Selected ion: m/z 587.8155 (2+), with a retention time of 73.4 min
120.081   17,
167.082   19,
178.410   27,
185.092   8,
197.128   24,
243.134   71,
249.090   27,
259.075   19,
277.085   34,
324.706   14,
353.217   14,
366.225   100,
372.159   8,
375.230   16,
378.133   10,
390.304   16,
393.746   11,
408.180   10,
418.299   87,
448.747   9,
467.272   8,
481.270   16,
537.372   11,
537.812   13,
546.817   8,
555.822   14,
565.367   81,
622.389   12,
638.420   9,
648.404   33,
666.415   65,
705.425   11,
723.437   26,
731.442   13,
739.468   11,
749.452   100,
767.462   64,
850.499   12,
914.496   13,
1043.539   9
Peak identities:
y3 +M(+15.99)EL 408.180
b1 +(+304.21)-L 418.299
b2 +F 565.367
b3 +T 666.415
b4 +T 767.462
b5 +M(+15.99) 914.496
b6 +E 1043.539
y2-H2O 243.134
b3-H2O 648.404
b4-H2O 749.452
b5-CH4SO 850.499
a1 390.304
a2 537.372
a3 638.420
a4 739.468
parent-CH4SO²⁺ 555.822
internal TM(+15.99) 249.090
internal M(+15.99)E-H2O 259.075
internal M(+15.99)E 277.085
internal TM(+15.99)E 378.133
Imm-F 120.081
Shortlist:
1) (+304.21)-LFTTM(+15.99)EL | strong, 90%
PTMs: a TMTpro tag on the N-terminus and oxidation on M5; Elemental formula: C47[13C]7H88N8[15N]2O16S; Matched intensity: 67%; Backbone bonds with an ion: 6 of 6; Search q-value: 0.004; Species: Homo sapiens; Measured neutral mass: 1173.616 Da; Peptide ends: one end was not made by the enzyme; Residues the ladder does not order: none

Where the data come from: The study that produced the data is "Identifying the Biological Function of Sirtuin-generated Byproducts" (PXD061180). The material is from Homo sapiens. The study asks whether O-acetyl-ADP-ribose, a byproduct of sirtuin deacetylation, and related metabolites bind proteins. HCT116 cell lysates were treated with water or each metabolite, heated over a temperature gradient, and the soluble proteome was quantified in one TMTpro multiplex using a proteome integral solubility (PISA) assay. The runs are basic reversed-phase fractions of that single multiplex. Sample conditions: strain: HCT116; material: cell lysate; extract: soluble fraction after 48-58 °C heat gradient; multiplexed treatments: water control, O-acetyl-ADP-ribose, ADP-ribose, nicotinamide, NAD, AMP (1 mM each). The protease here was trypsin. Tandem mass spectra were obtained on Orbitrap Fusion Lumos by means of HCD fragmentation.